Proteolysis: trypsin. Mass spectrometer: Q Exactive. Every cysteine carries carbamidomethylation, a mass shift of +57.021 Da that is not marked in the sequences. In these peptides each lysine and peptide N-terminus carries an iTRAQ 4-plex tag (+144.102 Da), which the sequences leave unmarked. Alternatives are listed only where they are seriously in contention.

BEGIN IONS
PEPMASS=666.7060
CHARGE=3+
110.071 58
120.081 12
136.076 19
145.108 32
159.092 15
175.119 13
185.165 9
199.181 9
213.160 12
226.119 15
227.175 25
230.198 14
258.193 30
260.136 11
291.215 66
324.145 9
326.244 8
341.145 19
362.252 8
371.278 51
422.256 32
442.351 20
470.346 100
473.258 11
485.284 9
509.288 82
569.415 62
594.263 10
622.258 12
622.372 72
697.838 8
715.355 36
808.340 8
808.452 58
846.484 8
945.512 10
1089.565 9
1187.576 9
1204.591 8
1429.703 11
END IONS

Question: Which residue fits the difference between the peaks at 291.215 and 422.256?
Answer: The peaks are 131.041 apart, matching methionine (M) with residue mass 131.040.

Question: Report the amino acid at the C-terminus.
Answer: It is lysine (K).

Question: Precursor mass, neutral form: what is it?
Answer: 1997.096 Da, which is the difference m/z − 1.00728 multiplied by 3.

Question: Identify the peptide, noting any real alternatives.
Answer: LLVVPQDGSHWLSMK
Est. probability: 99%

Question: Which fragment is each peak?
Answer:
b3 470.35
y3 509.29
y4 622.37
y1 291.22
b4 569.42
y5 808.45
immonium H 110.07
b2 371.28
y11²⁺ 715.36
whole tag 145.11
y2 422.26
b1 258.19
a3 442.35
int(PQD) 341.15
immonium W 159.09
int(PQ) 226.12
a1 230.20
int(LV) 213.16
int(PQDGSH) 622.26
y6²⁺ 473.26
y11 1429.70
y6 945.51
int(HW) 324.15
int(LV-CO) 185.17
y8 1089.57
y9 1204.59